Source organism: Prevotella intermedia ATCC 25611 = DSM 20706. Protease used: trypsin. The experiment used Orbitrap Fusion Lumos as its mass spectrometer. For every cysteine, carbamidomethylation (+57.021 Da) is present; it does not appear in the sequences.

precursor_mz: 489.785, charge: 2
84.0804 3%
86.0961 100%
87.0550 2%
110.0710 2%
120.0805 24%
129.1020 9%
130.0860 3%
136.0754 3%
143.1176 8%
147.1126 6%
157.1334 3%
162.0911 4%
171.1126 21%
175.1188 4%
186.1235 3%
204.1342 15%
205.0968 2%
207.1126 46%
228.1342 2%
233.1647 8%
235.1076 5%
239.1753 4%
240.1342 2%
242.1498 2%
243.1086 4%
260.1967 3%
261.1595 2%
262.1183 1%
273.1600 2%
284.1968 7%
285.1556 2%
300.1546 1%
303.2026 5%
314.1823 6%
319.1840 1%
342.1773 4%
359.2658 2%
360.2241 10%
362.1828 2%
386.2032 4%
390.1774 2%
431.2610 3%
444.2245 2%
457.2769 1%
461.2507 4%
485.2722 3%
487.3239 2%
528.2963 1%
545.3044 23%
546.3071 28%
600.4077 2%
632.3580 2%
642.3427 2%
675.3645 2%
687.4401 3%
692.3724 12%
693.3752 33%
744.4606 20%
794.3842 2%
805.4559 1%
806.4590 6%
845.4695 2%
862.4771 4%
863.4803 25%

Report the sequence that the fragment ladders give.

The precursor at m/z 489.785, charge 2+, has a neutral mass of 977.555 Da.

y ladder (C-terminus first), start = water + proton (19.018):
y1 147.1126: +128.0948 = K
y2 260.1967: +113.0841 = L/I
y3 359.2658: +99.0691 = V
y4 487.3239: +128.0581 = Q
y5 600.4077: +113.0838 = L/I
y6 687.4401: +87.0324 = S
y7 744.4606: +57.0205 = G
Final y -> MH+: 234.10 = tentatively A + Y, or F + S, or H + P, order unknown

From these steps alone: <gap 234.10>GSLQVLK. Any L could be I.

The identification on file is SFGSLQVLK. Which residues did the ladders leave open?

234.10 Da is SF, whose residues add up to 234.100.
Whole peptide: calculated 977.555 Da, measured 977.555.

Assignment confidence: very strong
Peak annotations:
ion	m/z
Imm-K-17	84.0804
Imm-L/I	86.0961
Imm-F	120.0805
y1-18	129.1020
y1-17	130.0860
y1	147.1126
int(FG)	205.0968
a2	207.1126
int(QV)	228.1342
b2	235.1076
int(LQ)	242.1498
y2	260.1967
y3	359.2658
int(GSLQ)	386.2032
y4	487.3239
y5	600.4077
y6	687.4401
y7	744.4606